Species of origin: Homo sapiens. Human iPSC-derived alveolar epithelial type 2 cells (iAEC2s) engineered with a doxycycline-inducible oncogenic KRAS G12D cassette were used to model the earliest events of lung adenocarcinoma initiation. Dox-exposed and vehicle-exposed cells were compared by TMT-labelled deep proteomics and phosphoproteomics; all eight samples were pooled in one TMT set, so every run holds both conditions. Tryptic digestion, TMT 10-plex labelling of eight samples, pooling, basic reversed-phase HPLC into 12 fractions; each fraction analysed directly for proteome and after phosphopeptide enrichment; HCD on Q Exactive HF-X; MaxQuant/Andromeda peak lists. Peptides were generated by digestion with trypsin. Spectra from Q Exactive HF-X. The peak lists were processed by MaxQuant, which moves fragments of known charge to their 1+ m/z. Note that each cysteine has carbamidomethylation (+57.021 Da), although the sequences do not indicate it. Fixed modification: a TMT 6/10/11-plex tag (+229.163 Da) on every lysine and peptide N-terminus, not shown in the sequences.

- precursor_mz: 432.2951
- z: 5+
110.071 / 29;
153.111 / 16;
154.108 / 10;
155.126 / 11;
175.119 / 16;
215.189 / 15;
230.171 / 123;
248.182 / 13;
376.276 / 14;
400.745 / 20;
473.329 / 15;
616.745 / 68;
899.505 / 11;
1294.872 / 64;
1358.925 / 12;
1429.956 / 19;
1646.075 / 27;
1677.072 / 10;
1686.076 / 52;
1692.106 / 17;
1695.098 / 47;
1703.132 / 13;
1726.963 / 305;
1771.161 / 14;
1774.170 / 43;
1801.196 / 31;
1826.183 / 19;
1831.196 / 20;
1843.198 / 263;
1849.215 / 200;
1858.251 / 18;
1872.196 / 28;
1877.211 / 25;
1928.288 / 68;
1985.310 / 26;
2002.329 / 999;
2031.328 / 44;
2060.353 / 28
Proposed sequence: AAKPKSGKPK (prob. 0.60); other (prob. 0.40)
Ions assigned:
mz,ion
376.276,y1
473.329,y2
230.171,intact tag